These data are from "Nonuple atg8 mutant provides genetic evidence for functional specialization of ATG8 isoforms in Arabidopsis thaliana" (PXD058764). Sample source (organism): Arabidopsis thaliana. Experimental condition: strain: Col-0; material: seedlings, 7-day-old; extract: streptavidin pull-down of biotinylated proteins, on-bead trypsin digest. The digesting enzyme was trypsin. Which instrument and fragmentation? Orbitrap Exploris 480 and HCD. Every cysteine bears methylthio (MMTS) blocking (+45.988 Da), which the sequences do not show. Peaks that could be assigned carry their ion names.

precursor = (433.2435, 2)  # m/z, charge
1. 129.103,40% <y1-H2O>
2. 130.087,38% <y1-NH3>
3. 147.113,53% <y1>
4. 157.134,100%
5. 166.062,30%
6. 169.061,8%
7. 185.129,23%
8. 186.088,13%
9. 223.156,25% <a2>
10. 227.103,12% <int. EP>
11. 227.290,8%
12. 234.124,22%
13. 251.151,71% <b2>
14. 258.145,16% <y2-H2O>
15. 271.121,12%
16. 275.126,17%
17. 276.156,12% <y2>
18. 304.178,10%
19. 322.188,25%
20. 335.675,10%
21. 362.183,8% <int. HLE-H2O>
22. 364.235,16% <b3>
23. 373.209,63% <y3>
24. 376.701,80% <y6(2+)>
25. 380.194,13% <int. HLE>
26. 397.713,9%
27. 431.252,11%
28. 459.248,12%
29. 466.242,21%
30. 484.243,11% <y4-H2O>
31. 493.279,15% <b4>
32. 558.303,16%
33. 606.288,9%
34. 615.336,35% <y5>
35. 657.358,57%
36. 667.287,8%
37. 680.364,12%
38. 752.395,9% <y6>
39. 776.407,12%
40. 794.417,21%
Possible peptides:
1. LHLEPEK [very strong, 99%]
Modified residues: none
Chemical formula: C39H64N10O12
Intensity explained: 52%
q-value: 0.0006
Protein match: Phragmoplastin DRP1C (DRP1C, Q8LF21)
Protein positions: 496-502
Taxon: Arabidopsis thaliana
Measured neutral mass: 864.472 Da